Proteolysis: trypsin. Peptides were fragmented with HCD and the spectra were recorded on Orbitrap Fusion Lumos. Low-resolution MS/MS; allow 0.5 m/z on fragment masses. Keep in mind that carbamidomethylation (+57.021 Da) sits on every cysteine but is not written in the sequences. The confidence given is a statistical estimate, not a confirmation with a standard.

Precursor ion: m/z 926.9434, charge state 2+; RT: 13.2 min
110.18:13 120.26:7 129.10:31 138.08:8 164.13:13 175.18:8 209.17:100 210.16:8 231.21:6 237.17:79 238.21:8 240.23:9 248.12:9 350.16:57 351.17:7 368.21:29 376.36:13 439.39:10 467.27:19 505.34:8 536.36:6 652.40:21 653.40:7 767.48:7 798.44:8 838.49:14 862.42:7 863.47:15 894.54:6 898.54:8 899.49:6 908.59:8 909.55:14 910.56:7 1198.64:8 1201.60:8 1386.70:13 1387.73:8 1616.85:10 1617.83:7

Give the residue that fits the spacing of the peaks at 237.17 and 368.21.
gap=131.04; residue=methionine (M); residue mass=131.04

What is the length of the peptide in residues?
17 residues.

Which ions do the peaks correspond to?
y2 +TK 248.12
y3 +K 376.36
y4 +E 505.34
y5 +F 652.40
y6 +D 767.48
y7 +A 838.49
y11 1198.64
y13 +ST 1386.70
y15 +MV 1616.85
b2 +HV 237.17
b3 +M 368.21
b4 +V 467.27
b12 1201.60
y1-H2O 129.10
y2-NH3 231.21
b3-H2O 350.16
b5-H2O 536.36
a2 209.17
a4 439.39
immonium F 120.26
y5 iso1 653.40
y13 iso1 1387.73
y15 iso1 1617.83

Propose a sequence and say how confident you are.
HVMVSTGTSDADFEKTK
Estimated probability: 0.99
Next best: none

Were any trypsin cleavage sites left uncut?
The chain stayed uncut after K15, which makes 1.

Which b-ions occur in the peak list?
b2, b3, b4 and b12.